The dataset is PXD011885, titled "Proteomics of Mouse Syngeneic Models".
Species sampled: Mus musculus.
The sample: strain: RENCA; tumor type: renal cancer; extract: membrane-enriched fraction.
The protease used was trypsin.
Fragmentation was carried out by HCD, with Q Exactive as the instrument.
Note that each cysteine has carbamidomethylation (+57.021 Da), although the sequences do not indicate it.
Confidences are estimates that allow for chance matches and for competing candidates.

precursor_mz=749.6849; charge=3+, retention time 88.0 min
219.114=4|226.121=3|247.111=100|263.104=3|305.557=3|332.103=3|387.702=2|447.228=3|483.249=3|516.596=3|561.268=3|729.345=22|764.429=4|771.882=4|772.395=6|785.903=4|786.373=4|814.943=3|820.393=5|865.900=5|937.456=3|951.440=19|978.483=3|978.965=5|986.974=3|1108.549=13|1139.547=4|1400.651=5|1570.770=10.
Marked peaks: y2 (247.111); b2 (219.114); b11 (1108.549); b13 (1400.651); b14^2+ (729.345); b15 (1570.770); b16^2+ (865.900); b18^2+ (951.440); int CNG (332.103)
Leading candidate: AFITHSGSHGIYEGICNGVPM
Chance of being right: 90%
Modified residues: only the fixed ones
Precursor error: +3.6 ppm
Share of listed intensity explained: 72%
Backbone bonds with an ion: 8 of 20
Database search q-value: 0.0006
Measured neutral mass: 2246.033 Da
Peptide ends: one end was not made by the enzyme